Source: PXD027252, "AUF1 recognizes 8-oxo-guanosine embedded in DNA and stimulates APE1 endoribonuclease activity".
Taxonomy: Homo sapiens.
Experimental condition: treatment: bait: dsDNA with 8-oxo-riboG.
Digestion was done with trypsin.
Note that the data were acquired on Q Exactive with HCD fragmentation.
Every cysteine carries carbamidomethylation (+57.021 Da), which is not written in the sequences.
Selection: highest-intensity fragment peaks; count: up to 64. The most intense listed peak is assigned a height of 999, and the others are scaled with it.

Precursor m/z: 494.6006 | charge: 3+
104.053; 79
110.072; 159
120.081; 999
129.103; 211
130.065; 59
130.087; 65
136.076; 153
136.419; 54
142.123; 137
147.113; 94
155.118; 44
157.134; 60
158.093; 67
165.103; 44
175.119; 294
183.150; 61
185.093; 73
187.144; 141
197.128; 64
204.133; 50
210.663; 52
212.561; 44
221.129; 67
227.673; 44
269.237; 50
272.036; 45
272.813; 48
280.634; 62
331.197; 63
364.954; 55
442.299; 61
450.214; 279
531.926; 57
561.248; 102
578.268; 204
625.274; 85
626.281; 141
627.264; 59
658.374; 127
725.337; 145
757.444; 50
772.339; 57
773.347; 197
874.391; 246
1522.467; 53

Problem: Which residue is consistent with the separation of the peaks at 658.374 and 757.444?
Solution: Taking the difference yields 99.070, in agreement with valine (V), residue mass 99.068.

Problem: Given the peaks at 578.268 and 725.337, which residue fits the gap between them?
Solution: The distance between the peaks is 147.069, which fits the residue mass of phenylalanine (F), 147.068.

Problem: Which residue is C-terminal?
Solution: Arginine [R].

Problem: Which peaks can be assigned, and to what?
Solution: 175.119 is y1 +R; 450.214 is y4 +GSM; 578.268 is y5 +Q; 725.337 is y6 +F; 442.299 is b4; 658.374 is b6 +TD; 757.444 is b7 +V; 158.093 is y1-NH3; 561.248 is y5-NH3; 280.634 is y5-H2O^2; 104.053 is M immonium; 120.081 is F immonium

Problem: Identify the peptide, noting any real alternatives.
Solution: KTIVTDVFQGSMR (0.99)

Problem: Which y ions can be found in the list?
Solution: y1, y4, y5 and y6.

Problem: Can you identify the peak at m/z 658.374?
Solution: m/z 658.374 is due to b6, that is, the first 6 residues (KTIVTD), charge 1+.

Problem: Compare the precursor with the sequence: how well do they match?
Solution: The m/z should be 494.5975 in theory, so the error is +6.2 ppm.